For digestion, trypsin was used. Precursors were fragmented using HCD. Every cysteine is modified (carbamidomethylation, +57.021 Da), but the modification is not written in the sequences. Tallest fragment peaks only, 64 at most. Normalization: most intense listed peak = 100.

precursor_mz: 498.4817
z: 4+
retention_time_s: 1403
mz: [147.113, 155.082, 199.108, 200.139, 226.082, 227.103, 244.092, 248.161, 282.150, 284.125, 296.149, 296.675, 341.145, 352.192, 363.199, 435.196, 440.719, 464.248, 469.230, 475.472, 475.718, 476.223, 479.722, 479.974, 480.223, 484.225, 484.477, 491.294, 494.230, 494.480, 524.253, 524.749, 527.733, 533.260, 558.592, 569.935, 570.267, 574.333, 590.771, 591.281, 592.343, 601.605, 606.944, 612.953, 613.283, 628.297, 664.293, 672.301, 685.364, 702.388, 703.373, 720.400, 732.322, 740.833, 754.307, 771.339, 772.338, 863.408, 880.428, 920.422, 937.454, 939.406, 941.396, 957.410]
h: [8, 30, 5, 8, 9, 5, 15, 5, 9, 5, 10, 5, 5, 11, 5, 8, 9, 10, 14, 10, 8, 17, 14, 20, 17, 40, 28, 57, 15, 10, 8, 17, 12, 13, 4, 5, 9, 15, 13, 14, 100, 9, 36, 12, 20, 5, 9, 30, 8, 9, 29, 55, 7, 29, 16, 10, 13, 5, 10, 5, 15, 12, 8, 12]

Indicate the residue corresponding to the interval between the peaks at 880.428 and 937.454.
The gap amounts to 57.026; the matching residue is glycine (G) at residue mass 57.021.

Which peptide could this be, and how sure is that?
1. GPENLHYDQGCQTSRTK [firm]

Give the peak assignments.
y1+ 147.11, b2+ 155.08, int PE-CO 199.11, int EN-H2O 226.08, int PE 227.10, int EN 244.09, y2+ 248.16, b3+ 284.13, y5++ 296.68, int PEN 341.15, y6-NH3++ 352.19, y7++ 440.72, y8++ 469.23, y16++++ 484.23, y16++++ 13C 484.48, y4+ 491.29, y12+++ 494.23, y9-H2O++ 524.25, y9-NH3++ 524.75, b9++ 527.73, y9++ 533.26, y14+++ 569.94, y14+++ 13C 570.27, y5-H2O+ 574.33, y10++ 590.77, y5+ 592.34, y15+++ 612.95, y15+++ 13C 613.28, y11++ 672.30, y6-H2O+ 702.39, y6-NH3+ 703.37, y6+ 720.40, y12-NH3++ 732.32, y12++ 740.83, y7-NH3+ 863.41, y7+ 880.43, y8-NH3+ 920.42, y8+ 937.45